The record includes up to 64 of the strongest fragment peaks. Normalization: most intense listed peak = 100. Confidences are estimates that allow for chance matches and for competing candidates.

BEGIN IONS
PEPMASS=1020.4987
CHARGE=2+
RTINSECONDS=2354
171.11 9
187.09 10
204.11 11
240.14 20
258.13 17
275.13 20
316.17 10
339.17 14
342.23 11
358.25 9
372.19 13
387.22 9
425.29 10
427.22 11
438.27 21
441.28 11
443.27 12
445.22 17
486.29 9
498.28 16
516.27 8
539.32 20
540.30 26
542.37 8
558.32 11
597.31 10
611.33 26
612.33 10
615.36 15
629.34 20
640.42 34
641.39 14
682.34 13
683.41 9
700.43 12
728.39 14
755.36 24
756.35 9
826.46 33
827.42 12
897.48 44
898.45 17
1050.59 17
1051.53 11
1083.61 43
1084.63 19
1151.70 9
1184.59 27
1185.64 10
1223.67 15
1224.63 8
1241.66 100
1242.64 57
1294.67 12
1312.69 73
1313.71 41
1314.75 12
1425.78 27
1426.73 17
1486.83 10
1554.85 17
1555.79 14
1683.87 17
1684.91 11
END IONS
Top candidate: AVSVEELAGTWAADTTYAGK
Confidence: 0.99
Modified residues: none
Elemental formula: C90H138N22O32
Share of listed intensity explained: 74%
Precursor neutral mass: 2038.983 Da
Peaks accounted for: 1241.66 y12; 1312.69 y13; 1242.64 y12 iso1; 897.48 y9; 1083.61 y10; 1313.71 y13 iso1; 640.42 y6; 826.46 y8; 1184.59 y11; 1425.78 y14; 755.36 y7; 438.27 y4; 275.13 y3; 539.32 y5; 240.14 b3-H2O; 1084.63 y10 iso1; 1683.87 y16; 898.45 y9 iso1; 1426.73 y14 iso1; 258.13 b3; 1554.85 y15; 1223.67 y12-H2O; 615.36 b6; 339.17 b4-H2O; 641.39 y6 iso1; 1555.79 y15 iso1; 728.39 b7; 827.42 y8 iso1; 1294.67 y13-H2O; 700.43 a7; 204.11 y2; 1684.91 y16 iso1; 1185.64 y11 iso1; 187.09 y2-NH3; 597.31 b6-H2O; 171.11 b2; 486.29 b5; 756.35 y7 iso1; 542.37 y10^2

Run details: Experimental condition: organism: enrichment culture (Acetobacterium wieringae and Comamonas sp.); material: cells; medium: H2/bicarbonate minimal medium; treatment: no isoprene; time: 10 days. The digesting enzyme was trypsin. Setup: Orbitrap Fusion Lumos, HCD. MS2 resolution: low (0.5 m/z tolerance).